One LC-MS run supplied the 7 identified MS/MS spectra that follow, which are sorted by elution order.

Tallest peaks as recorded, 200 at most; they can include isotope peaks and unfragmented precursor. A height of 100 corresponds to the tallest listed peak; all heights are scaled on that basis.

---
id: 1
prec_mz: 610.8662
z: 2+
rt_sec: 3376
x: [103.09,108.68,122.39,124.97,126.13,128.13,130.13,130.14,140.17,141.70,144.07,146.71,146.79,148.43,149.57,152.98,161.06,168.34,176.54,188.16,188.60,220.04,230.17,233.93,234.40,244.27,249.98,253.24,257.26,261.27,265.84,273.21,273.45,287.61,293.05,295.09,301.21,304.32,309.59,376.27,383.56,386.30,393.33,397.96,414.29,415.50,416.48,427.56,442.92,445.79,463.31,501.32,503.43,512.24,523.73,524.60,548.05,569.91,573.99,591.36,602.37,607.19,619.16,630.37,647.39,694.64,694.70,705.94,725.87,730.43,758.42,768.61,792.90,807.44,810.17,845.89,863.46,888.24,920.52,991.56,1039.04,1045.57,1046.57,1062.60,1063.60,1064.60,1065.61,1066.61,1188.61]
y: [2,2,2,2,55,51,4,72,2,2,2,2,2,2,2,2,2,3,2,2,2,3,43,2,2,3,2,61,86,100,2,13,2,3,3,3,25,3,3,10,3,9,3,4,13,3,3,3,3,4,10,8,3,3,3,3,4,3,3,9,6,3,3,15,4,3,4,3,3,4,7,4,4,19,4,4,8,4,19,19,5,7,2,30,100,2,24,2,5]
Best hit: (tmt)-ALSEQSK(tmt) (high)
Backbone bonds with an ion: 6 of 6 | Stretches of unproven order: none
Ion assignments:
mz,ion
126.13,reporter
128.13,reporter
130.13,reporter
130.14,reporter
230.17,whole tag
273.21,a1
301.21,b1
376.27,y1
386.30,a2
414.29,b2
463.31,y2
501.32,b3
591.36,y3
602.37,a4
630.37,b4
730.43,a5
758.42,b5
807.44,y5
920.52,y6

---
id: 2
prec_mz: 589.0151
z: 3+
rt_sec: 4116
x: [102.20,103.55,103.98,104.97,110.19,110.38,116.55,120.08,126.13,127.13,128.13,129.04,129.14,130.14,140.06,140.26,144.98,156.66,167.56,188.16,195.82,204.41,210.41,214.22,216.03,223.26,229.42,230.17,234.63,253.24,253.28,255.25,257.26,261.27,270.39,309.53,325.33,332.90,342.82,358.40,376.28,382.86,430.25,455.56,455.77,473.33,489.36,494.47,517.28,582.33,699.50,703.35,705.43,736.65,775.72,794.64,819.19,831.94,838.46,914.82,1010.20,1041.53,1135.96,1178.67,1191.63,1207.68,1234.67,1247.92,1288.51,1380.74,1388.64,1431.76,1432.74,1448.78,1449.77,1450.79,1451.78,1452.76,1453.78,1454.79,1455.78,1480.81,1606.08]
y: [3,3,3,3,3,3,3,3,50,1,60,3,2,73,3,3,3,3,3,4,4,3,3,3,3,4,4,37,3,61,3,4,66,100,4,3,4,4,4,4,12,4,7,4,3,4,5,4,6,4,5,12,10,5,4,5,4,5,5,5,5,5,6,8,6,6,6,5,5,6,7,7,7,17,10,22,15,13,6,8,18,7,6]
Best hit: (tmt)-AESADK(tmt)SELK(tmt) (high)
Backbone bonds with an ion: 6 of 9 | Stretches of unproven order: A1-E2, A4-D5, S7-E8
Ion assignments:
mz,ion
126.13,reporter
127.13,reporter
128.13,reporter
129.14,reporter
130.14,reporter
230.17,whole tag
376.28,y1
430.25,b2
489.36,y2
517.28,b3
703.35,b5
705.43,y4

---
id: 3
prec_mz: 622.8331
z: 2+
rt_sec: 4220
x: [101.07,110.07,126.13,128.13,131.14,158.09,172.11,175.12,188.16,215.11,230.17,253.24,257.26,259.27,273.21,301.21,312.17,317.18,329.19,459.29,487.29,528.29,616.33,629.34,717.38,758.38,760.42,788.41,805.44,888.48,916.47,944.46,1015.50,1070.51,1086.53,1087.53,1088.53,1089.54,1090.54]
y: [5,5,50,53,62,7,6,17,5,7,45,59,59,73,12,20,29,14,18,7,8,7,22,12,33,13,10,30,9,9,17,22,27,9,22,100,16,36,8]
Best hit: (tmt)-AWETAQPGR (very high)
Backbone bonds with an ion: 7 of 8 | Stretches of unproven order: P7-G8
Ion assignments:
mz,ion
101.07,immonium Q
126.13,reporter
128.13,reporter
131.14,reporter
158.09,y1-NH3
175.12,y1
215.11,y2-NH3
230.17,whole tag
273.21,a1
301.21,b1
312.17,y3-NH3
329.19,y3
459.29,a2
487.29,b2
528.29,y5
616.33,b3
629.34,y6
717.38,b4
758.38,y7
760.42,a5
788.41,b5
888.48,a6
916.47,b6
944.46,y8

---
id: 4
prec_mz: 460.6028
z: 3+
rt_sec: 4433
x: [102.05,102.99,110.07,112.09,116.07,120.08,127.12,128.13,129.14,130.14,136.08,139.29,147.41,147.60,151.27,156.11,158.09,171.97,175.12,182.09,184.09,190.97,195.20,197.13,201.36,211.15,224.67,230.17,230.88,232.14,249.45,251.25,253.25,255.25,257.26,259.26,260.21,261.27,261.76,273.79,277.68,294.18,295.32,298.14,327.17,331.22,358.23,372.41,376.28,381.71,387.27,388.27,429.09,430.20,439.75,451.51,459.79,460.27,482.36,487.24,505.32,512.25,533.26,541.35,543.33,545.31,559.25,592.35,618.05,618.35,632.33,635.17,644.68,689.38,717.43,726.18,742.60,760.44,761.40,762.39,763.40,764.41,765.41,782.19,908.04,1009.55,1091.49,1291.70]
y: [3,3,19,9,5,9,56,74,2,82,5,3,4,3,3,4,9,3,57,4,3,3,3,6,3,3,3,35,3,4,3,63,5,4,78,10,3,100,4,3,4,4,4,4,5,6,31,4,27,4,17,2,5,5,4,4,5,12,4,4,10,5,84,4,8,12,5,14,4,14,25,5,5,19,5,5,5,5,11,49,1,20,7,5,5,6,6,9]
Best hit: (tmt)-QPYAVSEK(tmt) (high)
Backbone bonds with an ion: 6 of 7 | Stretches of unproven order: P2-Y3
Ion assignments:
mz,ion
102.05,immonium E
127.12,reporter
128.13,reporter
129.14,reporter
130.14,reporter
136.08,immonium Y
230.17,whole tag
358.23,b1
376.28,y1
505.32,y2
592.35,y3
618.35,b3
689.38,b4

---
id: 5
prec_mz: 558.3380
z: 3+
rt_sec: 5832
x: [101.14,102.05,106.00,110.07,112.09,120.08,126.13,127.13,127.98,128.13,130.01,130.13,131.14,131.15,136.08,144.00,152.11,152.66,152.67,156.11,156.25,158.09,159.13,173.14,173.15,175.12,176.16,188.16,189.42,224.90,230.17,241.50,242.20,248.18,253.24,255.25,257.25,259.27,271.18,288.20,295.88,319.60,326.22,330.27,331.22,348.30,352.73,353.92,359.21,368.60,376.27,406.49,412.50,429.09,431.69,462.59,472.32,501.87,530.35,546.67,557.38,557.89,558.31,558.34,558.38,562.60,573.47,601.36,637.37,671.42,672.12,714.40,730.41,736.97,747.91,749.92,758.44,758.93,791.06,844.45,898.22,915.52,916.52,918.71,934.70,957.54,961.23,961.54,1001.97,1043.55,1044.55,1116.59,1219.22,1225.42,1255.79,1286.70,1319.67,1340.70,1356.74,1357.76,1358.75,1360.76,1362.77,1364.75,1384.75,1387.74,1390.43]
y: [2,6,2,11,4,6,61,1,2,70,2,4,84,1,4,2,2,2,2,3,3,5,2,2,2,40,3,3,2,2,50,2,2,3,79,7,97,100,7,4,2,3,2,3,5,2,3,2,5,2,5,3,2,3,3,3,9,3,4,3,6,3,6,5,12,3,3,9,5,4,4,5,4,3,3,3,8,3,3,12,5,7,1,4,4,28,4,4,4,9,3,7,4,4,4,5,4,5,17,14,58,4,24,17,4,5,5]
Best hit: (tmt)-EK(tmt)LNEEALLR (very high)
Backbone bonds with an ion: 8 of 9 | Stretches of unproven order: A7-L8
Ion assignments:
mz,ion
102.05,immonium E
112.09,immonium R-NH3
126.13,reporter
127.13,reporter
128.13,reporter
130.13,reporter
131.14,reporter
131.15,reporter
158.09,y1-NH3
175.12,y1
230.17,whole tag
271.18,y2-NH3
288.20,y2
331.22,a1
359.21,b1
472.32,y4
601.36,y5
730.41,y6
844.45,y7
957.54,y8

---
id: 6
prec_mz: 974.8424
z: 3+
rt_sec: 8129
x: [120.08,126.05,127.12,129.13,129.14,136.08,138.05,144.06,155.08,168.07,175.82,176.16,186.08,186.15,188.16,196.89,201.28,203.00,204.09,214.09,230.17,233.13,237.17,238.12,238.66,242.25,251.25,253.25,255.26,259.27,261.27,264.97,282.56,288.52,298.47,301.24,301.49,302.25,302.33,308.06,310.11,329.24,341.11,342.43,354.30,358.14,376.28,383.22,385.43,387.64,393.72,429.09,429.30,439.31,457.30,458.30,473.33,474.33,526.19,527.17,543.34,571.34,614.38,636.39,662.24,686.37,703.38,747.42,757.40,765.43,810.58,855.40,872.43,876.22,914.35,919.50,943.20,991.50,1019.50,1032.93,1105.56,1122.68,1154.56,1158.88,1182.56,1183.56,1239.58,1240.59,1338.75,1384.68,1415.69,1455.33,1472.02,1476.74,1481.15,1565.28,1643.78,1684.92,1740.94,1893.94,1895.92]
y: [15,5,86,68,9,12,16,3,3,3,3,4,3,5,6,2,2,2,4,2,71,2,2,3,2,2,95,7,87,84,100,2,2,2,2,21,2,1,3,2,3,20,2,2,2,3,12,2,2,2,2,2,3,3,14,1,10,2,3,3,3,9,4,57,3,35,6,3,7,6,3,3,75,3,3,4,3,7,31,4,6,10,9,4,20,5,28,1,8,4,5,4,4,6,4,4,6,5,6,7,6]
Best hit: (tmt)-VQNDADFYGPTFSEK(tmt)EPYK(tmt) (very high)
Backbone bonds with an ion: 14 of 18 | Stretches of unproven order: P10-F12, S13-E14, P17-Y18
Ion assignments:
mz,ion
120.08,immonium F
127.12,reporter
129.13,reporter
129.14,reporter
136.08,immonium Y
230.17,whole tag
301.24,a1
302.25,a1 isotope
329.24,b1
358.14,internal QND
376.28,y1
383.22,y4²⁺
429.30,a2
457.30,b2
458.30,b2 isotope
543.34,a3
571.34,b3
636.39,y3
686.37,b4
703.38,internal SEK(tmt)E
747.42,y4-H2O
757.40,b5
765.43,y4
855.40,b6-NH3
872.43,b6
919.50,internal PTFSEK(tmt)
991.50,a7
1019.50,b7
1122.68,y5
1154.56,a8
1182.56,b8
1183.56,b8 isotope
1239.58,b9
1240.59,b9 isotope
1338.75,y7
1740.94,y11

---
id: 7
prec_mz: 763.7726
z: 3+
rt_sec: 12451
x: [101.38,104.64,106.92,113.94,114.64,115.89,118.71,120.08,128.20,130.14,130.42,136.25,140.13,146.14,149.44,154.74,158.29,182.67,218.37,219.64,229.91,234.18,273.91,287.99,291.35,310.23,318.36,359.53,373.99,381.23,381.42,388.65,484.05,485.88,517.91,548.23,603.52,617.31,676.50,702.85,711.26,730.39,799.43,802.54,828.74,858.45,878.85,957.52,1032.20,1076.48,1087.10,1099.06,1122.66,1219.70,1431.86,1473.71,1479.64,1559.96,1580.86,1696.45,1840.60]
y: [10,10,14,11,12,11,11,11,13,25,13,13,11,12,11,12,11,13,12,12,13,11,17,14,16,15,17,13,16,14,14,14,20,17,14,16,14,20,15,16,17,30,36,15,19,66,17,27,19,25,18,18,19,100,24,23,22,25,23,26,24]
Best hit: (tmt)-GGEGSLQVLPPLIDVIPEAR (high)
Backbone bonds with an ion: 7 of 19 | Stretches of unproven order: G1-S5, P11-I13, D14-R20
Ion assignments:
mz,ion
130.14,reporter
617.31,b5
730.39,b6
799.43,y7
858.45,b7
957.52,b8
1122.66,y10
1219.70,y11
1431.86,y13

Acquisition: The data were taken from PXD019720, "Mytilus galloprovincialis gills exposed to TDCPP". Source organism: Mytilus galloprovincialis. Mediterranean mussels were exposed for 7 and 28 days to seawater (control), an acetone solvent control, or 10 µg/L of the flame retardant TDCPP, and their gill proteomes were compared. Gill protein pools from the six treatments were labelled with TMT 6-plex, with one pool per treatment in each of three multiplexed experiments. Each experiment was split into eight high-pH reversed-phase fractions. The sample: run type: fraction series; material: gills; mixed conditions: control, solvent control (acetone) and TDCPP 10 µg/L at 7 and 28 days; extract: high pH reversed-phase peptide fraction; fraction: fraction 4. Digested with trypsin. The instrument in this experiment was LTQ Orbitrap Elite.